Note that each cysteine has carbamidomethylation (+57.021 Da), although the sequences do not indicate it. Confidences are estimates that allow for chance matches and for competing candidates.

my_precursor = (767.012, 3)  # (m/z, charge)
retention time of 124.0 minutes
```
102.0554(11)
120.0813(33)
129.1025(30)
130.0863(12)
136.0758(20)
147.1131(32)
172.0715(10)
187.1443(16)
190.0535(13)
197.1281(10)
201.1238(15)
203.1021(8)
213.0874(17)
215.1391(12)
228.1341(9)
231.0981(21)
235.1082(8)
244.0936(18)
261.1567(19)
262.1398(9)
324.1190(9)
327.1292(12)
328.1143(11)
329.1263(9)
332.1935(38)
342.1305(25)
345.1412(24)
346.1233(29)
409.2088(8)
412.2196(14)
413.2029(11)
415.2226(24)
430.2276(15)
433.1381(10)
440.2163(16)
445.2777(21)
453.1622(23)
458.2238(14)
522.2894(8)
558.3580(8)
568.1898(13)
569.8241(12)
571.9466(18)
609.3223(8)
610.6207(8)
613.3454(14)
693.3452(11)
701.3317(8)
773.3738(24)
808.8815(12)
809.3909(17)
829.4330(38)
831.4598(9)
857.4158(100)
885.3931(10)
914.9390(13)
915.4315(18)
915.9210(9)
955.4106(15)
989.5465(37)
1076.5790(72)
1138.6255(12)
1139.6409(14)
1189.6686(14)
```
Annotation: 147.1131: y1; 829.4330: y6; 415.2226: y6 2+; 1138.6255: y9; 569.8241: y9 2+; 613.3454: y10 2+; 693.3452: y11 2+; 773.3738: y12 2+; 808.8815: y13 2+; 857.4158: y14 2+; 914.9390: y15 2+; 342.1305: b3; 129.1025: y1-H2O; 130.0863: y1-NH3; 324.1190: b3-H2O; 453.1622: b4-H2O; 568.1898: b5-H2O; 213.0874: a2; 328.1143: int. TED-H2O; 329.1263: int. PAC; 346.1233: int. TED; 102.0554: E immonium
Possible peptides:
* (-17.03)-QETEDPACCSPIVPRNEWK	0.99
Modified residues: cyclisation to pyroglutamate on the N-terminus
Elemental formula: C97H147N27O34S2
Monoisotopic mass: 2298.0045 Da
Source protein: Peptidoglycan recognition protein 1 (PGLYRP1, O75594)
Taxon: Homo sapiens
Measured neutral mass: 2298.014 Da

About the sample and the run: The sample material stems from Homo sapiens. Recorded for this sample: material: colorectal tissue, microdissected cells (FFPE); clinical group: cancer. Ions fragmented via HCD.